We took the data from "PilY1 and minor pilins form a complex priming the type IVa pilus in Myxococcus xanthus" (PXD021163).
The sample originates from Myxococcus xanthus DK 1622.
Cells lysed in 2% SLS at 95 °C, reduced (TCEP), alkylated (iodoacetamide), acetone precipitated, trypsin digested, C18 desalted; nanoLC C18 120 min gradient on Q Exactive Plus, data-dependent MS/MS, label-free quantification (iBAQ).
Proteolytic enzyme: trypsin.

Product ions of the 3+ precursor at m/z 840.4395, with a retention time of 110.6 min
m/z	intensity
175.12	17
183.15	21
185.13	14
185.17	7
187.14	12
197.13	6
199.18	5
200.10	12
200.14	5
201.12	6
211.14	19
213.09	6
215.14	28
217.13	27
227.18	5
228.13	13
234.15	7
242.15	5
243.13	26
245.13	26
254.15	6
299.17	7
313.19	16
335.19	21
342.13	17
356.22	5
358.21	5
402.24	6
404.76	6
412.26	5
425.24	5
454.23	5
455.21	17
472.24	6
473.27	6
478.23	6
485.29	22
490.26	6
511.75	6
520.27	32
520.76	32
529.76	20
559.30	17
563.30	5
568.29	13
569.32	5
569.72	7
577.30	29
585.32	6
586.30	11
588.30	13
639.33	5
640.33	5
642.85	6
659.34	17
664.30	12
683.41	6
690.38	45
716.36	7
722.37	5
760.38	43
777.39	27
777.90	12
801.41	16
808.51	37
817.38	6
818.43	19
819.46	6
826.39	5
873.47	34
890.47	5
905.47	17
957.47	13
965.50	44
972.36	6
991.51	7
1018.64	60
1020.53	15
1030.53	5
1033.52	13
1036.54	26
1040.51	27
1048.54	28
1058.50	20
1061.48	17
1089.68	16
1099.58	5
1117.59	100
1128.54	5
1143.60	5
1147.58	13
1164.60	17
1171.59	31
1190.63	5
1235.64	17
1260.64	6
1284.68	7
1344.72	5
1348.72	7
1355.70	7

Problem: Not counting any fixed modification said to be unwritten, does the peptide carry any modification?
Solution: None.

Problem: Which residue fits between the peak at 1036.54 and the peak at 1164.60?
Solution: They sit 128.06 apart, and that matches glutamine (Q) (residue mass 128.06).

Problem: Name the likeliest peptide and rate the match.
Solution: ADGRDVETLTLLAQAFQGLGQTSK
Match probability: 99%

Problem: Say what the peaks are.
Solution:
* 228.13 = int. GLG
* 234.15 = y2
* 299.17 = int. QGL
* 313.19 = int. LAQ
* 335.19 = y3
* 520.27 = y5
* 520.76 = b10-18^2
* 529.76 = b10^2
* 577.30 = b11-18^2
* 586.30 = b11^2
* 642.85 = b12^2
* 690.38 = y7
* 777.90 = b15^2
* 801.41 = y8-17
* 818.43 = y8
* 957.47 = b9
* 965.50 = y9
* 991.51 = b19-18^2
* 1020.53 = b20-17^2
* 1036.54 = y10
* 1040.51 = b10-18
* 1058.50 = b10
* 1143.60 = b22^2
* 1147.58 = y11-17
* 1164.60 = y11
* 1171.59 = b11
* 1235.64 = y12
* 1284.68 = b12
* 1348.72 = y13
* 1355.70 = b13
Looks chimeric with: IELSAAMETDINLPFLTADATGPK (3+, m/z 840.10): b2 243.13, y4 402.24, y5 473.27, b6 585.32, y6 588.30, y7 659.34, b7 716.36, y8 760.38, y9 873.47, b10 1061.48, y11 1117.59, y13 1344.72